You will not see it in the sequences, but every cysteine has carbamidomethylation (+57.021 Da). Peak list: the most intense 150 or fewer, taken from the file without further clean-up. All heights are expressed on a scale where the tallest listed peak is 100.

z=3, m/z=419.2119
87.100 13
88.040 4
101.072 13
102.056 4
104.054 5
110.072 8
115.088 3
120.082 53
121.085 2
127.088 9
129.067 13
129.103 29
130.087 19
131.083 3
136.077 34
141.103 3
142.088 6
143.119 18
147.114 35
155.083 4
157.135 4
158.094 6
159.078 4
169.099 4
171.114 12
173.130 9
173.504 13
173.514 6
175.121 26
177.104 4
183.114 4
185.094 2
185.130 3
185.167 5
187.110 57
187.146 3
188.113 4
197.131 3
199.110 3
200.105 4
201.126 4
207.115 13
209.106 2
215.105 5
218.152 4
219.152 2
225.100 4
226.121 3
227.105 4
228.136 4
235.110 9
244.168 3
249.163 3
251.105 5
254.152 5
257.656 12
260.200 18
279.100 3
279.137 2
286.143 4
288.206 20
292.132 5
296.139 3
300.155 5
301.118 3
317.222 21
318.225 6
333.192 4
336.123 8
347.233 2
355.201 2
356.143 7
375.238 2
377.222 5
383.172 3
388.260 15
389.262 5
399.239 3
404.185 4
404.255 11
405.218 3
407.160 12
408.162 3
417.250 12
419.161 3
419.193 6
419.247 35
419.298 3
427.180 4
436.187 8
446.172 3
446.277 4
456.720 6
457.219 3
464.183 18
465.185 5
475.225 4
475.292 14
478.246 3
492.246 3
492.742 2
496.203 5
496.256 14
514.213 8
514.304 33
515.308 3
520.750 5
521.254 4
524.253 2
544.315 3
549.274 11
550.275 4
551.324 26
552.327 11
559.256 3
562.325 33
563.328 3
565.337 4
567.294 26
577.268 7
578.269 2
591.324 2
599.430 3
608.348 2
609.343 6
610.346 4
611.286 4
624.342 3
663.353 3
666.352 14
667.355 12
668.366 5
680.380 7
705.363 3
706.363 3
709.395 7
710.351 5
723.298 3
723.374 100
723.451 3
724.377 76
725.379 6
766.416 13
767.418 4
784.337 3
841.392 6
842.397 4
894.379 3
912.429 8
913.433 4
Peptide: MSHASIDPELR, probability 0.90
Modified residues: none
Elemental formula: C52H86N16O18S
Calculated monoisotopic mass: 1254.6027 Da
Share of listed intensity explained: 12%
Bond coverage: 7 of 10
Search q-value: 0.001
Protein: Cystathionine beta-lyase (STR3, P53101)
Position in protein: 364-374
Species: Saccharomyces cerevisiae
Neutral mass: 1254.614 Da
Fragment annotation: 175.121 y1, 288.206 y2, 417.250 y3, 514.304 y4, 257.656 y4(2+), 356.143 b3, 427.180 b4, 514.213 b5, 158.094 y1-NH3, 399.239 y3-H2O, 496.203 b5-H2O, 88.040 imm. D, 102.056 imm. E, 104.054 imm. M, 110.072 imm. H, 515.308 y4 M+1
Likely also present: ASIASSFR/2 at m/z 419.73, with 159.078 b2, 496.256 y4, 567.294 y5, 680.380 y6, 767.418 y7

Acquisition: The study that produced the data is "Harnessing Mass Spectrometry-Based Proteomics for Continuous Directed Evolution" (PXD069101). Source species: Saccharomyces cerevisiae. Sample details: method: nano C18 LC, Orbitrap Fusion DDA, label-free. Cleavage enzyme: trypsin. The fragmentation method was HCD.